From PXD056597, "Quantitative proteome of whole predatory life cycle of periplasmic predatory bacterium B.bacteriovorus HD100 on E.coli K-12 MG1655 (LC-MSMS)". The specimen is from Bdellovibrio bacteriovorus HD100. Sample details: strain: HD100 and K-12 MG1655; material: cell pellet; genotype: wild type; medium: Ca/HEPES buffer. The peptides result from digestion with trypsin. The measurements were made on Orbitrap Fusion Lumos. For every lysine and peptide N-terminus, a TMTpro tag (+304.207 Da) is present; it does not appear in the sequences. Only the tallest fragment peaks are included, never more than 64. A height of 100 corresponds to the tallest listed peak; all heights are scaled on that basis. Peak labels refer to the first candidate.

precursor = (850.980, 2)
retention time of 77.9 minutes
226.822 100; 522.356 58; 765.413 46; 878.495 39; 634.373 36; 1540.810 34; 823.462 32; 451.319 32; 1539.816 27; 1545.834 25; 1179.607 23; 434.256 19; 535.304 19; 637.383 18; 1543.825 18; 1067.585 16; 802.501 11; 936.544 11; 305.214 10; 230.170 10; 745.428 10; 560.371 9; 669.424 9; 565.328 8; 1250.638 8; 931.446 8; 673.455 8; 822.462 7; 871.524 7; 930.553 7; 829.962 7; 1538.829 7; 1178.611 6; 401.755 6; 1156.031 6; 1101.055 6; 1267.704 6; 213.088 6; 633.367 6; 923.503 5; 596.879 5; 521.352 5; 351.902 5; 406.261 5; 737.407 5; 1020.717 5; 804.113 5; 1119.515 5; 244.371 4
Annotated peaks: 305.214 = whole tag, 406.261 = a1, 434.256 = b1, 451.319 = y1, 522.356 = y2, 535.304 = b2, 634.373 = b3, 637.383 = y3, 765.413 = b4, 823.462 = y4, 878.495 = b5, 936.544 = y5, 1067.585 = y6, 1179.607 = b7, 1250.638 = b8, 1267.704 = y8
Peptide: ETVMLWDAK [99%]
PTMs: only the fixed ones
Molecular formula: C65[13C]14H127N13[15N]4O21S
Calculated mass: 1699.9464 Da
Protein match: Glycerol kinase (glpK, Q6MJQ2)
Protein positions: 85-93
Taxon: Bdellovibrio bacteriovorus
Neutral mass: 1699.945 Da